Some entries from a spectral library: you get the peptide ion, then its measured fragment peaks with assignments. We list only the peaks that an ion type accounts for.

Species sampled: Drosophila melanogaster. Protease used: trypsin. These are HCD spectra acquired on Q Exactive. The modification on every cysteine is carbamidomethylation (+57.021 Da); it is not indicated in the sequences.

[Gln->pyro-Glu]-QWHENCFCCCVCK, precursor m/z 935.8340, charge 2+
110.0715	98	immonium H
120.0807	34	immonium F
129.1023	100	y1-H2O
130.0865	17	y1-NH3
133.0432	39	immonium C(cam)
147.1133	17	y1
289.1315	15	y2-H2O
290.1155	7	y2-NH3
307.1432	45	y2
407.1829	29	a3
422.1468	5	NCF internal
435.1764	53	b3
536.2268	5	a4
564.2186	23	b4
566.2420	9	y4
580.1678	4	CCCV internal
678.2653	16	b5
726.2670	6	y5
810.2937	4	a6
838.2927	16	b6
1145.3920	5	b8
Assignment confidence: 99%